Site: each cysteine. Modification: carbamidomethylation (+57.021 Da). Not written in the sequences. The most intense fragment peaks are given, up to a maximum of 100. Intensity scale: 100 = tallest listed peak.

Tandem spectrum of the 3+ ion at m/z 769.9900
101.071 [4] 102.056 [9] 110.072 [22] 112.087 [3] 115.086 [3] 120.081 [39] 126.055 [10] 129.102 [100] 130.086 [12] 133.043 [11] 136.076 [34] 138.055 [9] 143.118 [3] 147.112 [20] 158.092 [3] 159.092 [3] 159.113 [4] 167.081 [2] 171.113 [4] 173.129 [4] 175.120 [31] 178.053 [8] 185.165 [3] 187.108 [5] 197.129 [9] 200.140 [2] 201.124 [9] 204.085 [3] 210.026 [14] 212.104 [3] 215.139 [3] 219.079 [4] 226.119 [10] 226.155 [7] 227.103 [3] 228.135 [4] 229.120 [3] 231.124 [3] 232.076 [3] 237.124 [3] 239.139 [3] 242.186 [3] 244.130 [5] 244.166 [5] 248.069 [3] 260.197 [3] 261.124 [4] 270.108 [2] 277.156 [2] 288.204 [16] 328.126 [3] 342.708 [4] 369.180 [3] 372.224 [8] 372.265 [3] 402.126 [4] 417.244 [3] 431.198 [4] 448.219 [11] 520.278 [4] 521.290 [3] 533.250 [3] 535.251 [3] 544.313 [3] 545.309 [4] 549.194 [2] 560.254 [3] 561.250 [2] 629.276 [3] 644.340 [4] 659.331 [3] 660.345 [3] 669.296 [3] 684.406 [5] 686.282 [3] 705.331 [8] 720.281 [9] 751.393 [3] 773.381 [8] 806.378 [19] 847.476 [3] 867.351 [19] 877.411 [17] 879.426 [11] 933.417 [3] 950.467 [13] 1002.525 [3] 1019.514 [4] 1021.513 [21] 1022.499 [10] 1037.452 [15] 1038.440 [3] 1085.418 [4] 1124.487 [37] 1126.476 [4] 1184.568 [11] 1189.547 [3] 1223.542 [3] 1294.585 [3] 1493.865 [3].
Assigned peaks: immonium Q 101.071; immonium E 102.056; immonium R-NH3 112.087; immonium F 120.081; immonium C(cam) 133.043; y1-NH3 158.092; y1 175.120; b2 200.140; y2 288.204; y3 417.244; y4 545.309; b5 560.254; y5 705.331; b6 720.281; y6 806.378; b7 867.351; y7 877.411; y8 1037.452; b9 1085.418; y9 1124.487; y10 1223.542; y11 1294.585
Likeliest peptide: KACAECFM(ox)AVSCATCQEIR
Assignment confidence: 0.99
Not ruled out: -
Modifications: oxidation on M8
Chemical formula: C91H150N28O32S5
Monoisotopic mass: 2306.9575 Da
Protein match: Serine/threonine-protein phosphatase 4 regulatory subunit 1 (PPP4R1, Q8TF05)
Measured neutral mass: 2306.948 Da
Order not fixed by the main ion series: K1-A2, C3-E5

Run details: The sample was taken from Homo sapiens. Sample conditions: material: ejaculated spermatozoa. Digestion of the proteins employed trypsin. Fragmented using HCD.